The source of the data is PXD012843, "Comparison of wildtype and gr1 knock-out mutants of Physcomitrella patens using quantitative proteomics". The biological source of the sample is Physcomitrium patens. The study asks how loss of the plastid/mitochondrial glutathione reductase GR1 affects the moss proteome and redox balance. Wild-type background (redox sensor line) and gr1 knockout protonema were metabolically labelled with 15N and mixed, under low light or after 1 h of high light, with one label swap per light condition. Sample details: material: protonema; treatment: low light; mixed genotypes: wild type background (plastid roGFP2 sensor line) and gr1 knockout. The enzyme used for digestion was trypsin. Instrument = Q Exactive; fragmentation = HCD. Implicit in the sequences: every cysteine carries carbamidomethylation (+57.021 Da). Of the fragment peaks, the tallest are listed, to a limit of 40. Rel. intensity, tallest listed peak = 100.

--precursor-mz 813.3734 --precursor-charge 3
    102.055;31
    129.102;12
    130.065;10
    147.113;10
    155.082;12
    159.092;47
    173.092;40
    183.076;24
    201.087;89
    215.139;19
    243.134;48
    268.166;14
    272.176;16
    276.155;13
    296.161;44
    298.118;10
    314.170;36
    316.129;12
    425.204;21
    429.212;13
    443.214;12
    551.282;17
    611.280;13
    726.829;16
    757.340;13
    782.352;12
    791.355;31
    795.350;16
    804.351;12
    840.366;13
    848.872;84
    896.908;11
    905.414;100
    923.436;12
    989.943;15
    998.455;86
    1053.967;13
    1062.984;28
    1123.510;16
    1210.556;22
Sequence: EALEWLDENQSAEKEDFQEK [confident]
Chemical formula: C105H156N26O41
Calculated mass: 2437.0921 Da
Mass error: +2.6 ppm
Share of listed intensity explained: 91%
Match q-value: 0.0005
Taxon: Physcomitrium patens
Precursor neutral mass: 2437.098 Da
Matched peaks:
a1: 102.06
y1-H2O: 129.10
y1: 147.11
immonium W: 159.09
a2: 173.09
b2-H2O: 183.08
b2: 201.09
internal LE-CO: 215.14
internal LE: 243.13
y2: 276.16
b3-H2O: 296.16
internal EW-H2O: 298.12
b3: 314.17
internal EW: 316.13
b4-H2O: 425.20
internal LEW: 429.21
b4: 443.21
y4: 551.28
b5-H2O: 611.28
y12 2+: 726.83
y13-H2O 2+: 782.35
y13 2+: 791.36
y6: 795.35
y14-NH3 2+: 840.37
y14 2+: 848.87
y15-NH3 2+: 896.91
y15 2+: 905.41
y7: 923.44
y16-NH3 2+: 989.94
y16 2+: 998.46
y17-H2O 2+: 1053.97
y17 2+: 1062.98
y10: 1210.56